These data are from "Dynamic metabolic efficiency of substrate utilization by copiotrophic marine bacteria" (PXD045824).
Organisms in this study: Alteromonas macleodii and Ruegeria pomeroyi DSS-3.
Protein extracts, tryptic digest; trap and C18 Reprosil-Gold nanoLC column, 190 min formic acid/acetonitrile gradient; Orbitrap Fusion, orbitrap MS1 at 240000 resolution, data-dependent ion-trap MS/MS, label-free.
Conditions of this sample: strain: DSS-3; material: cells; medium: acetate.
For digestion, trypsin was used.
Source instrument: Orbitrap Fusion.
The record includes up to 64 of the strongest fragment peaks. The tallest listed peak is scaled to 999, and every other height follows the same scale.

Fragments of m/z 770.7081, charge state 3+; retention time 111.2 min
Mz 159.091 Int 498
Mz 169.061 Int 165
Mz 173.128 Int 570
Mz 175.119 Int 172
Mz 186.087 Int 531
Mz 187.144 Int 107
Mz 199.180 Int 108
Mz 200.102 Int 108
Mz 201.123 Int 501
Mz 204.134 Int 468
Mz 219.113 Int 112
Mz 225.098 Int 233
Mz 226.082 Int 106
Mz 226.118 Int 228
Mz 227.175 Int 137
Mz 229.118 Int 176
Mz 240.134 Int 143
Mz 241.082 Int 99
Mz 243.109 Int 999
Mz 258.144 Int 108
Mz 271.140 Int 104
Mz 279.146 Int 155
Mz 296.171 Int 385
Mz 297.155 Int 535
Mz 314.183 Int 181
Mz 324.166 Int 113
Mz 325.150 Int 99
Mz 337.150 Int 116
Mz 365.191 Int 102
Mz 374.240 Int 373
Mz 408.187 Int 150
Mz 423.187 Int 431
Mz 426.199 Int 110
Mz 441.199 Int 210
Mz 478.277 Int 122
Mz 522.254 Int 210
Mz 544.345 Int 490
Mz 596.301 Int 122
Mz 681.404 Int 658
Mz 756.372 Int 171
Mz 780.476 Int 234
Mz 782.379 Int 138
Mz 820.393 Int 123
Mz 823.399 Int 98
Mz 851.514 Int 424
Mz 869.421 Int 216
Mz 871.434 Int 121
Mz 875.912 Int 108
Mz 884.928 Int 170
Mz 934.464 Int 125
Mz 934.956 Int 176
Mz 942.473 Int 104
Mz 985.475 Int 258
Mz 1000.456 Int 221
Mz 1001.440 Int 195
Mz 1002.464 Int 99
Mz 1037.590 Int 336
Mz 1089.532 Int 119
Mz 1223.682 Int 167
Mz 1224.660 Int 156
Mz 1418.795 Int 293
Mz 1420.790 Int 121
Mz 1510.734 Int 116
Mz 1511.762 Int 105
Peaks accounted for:
159.091: immonium W
169.061: b2-NH3
173.128: int(VT-CO)
186.087: b2
201.123: int(VT)
204.134: y2
225.098: b3-H2O
226.082: b3-NH3
229.118: int(VE)
240.134: int(GVT-H2O)
243.109: b3
258.144: int(GVT)
271.140: int(NGV)
324.166: b4-H2O
325.150: b4-NH3
365.191: int(AVHG)
374.240: y4
426.199: b5-NH3
544.345: y6
681.404: y7
780.476: y8
782.379: b8-H2O
820.393: y15^2
851.514: y9
875.912: y16-H2O^2
884.928: y16^2
934.464: y17^2
1037.590: y10
1223.682: y11
1510.734: y14
Suggested sequence: ANGVTVEEGDDWWAVHGLGIGK [0.99]
Modified residues: none
Elemental formula: C103H152N28O33
Theoretical neutral mass: 2309.1077 Da
Precursor mass error: -2.2 ppm
Explained intensity: 58%
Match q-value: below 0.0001
Taxon: Ruegeria pomeroyi
Observed mass: 2309.102 Da